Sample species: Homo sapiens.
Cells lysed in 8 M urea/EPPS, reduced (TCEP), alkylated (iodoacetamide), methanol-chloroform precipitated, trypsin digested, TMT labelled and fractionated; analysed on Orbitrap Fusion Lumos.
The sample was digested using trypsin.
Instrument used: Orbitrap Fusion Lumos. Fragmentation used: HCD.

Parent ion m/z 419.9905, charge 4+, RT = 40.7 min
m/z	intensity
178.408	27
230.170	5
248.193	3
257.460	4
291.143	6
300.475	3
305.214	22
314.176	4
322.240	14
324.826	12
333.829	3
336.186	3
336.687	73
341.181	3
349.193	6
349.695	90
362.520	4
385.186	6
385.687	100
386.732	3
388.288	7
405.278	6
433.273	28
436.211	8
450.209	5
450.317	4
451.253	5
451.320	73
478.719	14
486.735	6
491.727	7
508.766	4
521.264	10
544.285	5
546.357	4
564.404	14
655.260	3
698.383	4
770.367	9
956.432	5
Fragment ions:
m/z 451.320: y(1) +K(+304.21)
m/z 564.404: y(2) +L
m/z 433.273: b(1) +(+304.21)-Q
m/z 546.357: b(2) +L
m/z 770.367: b(4) +AD(+37.95)
m/z 405.278: a(1)
m/z 305.214: tag ion
Ranking:
#1 (+304.21)-QLADETLLK(+304.21) with a calcium ion in place of two protons (+37.947 Da) (unlocalised) (90%)
Source protein: Lamin-B1 (LMNB1, P20700); Location: 183-191; Protein's organism: Homo sapiens; Neutral mass: 1675.933 Da